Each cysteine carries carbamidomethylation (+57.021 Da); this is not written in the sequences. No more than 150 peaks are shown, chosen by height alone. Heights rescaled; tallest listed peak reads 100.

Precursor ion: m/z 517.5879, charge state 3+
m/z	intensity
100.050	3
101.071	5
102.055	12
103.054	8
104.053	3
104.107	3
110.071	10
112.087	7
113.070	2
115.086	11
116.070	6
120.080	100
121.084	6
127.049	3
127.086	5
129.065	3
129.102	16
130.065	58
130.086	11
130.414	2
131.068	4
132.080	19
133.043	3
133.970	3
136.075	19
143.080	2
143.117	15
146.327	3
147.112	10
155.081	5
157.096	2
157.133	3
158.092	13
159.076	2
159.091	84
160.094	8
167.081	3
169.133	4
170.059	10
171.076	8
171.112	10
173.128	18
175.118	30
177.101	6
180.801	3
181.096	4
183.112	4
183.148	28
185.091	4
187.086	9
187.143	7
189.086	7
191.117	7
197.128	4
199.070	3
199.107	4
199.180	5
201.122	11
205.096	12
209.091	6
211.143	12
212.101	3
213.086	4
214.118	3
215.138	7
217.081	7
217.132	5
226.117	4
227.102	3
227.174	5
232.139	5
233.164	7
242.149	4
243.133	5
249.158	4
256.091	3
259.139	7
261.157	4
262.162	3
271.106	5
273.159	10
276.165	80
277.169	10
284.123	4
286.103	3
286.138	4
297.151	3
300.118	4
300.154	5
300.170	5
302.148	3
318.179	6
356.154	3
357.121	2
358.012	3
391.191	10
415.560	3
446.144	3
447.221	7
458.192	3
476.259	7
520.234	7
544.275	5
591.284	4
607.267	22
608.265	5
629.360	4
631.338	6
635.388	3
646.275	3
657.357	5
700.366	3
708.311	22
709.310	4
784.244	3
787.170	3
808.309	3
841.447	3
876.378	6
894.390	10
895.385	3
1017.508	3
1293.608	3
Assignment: FGIEPIWTSEDTR, 0.99
Mods: none; Elemental formula: C70H103N17O23; Calculated mass: 1549.7413 Da; Mass error: +0.4 ppm; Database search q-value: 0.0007; Protein match: Bm2700 (Bm2700, A0A1I9GD78); Position in protein: 4-16; Protein's organism: Brugia malayi; Order not fixed by the main ion series: F1-G2
Fragment assignments: 120.080 = immonium F; 159.091 = immonium W; 276.165 = y2; 175.118 = y1; 183.148 = internal-PI-CO; 708.311 = y6; 607.267 = y5; 143.117 = internal-GI-CO; 158.092 = y1-NH3; 102.055 = immonium E; 211.143 = internal-PI; 205.096 = b2; 391.191 = y3; 171.112 = internal-GI; 894.390 = y7; 277.169 = y2 isotope; 187.086 = b2-H2O; 160.094 = immonium W isotope; 171.076 = internal-TS-H2O; 520.234 = y4; 259.139 = y2-NH3; 447.221 = b4; 217.081 = internal-SE; 189.086 = internal-TS; 112.087 = immonium R-NH3; 215.138 = internal-IE-CO; 177.101 = a2; 209.091 = internal-EP-H2O; 876.378 = y7-H2O; 318.179 = b3; 121.084 = immonium F isotope; 300.170 = b3-H2O; 608.265 = y5 isotope; 544.275 = b5; 657.357 = b6; 243.133 = internal-IE; 300.154 = internal-GIE; 709.310 = y6 isotope; 629.360 = a6; 199.107 = internal-EP-CO; 199.070 = internal-SE-H2O; 227.102 = internal-EP

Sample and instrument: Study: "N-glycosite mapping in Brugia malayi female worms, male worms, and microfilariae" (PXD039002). Biological source: Brugia malayi. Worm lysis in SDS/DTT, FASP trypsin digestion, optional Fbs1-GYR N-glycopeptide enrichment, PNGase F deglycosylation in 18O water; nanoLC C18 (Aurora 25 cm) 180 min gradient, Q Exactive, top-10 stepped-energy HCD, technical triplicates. Sample details: material: microfilariae; time: microfilariae; treatment: PNGase F deglycosylation in 18O water; extract: total tryptic peptides (no enrichment). The protease used was trypsin. Peptides were fragmented with HCD and the spectra were recorded on Q Exactive.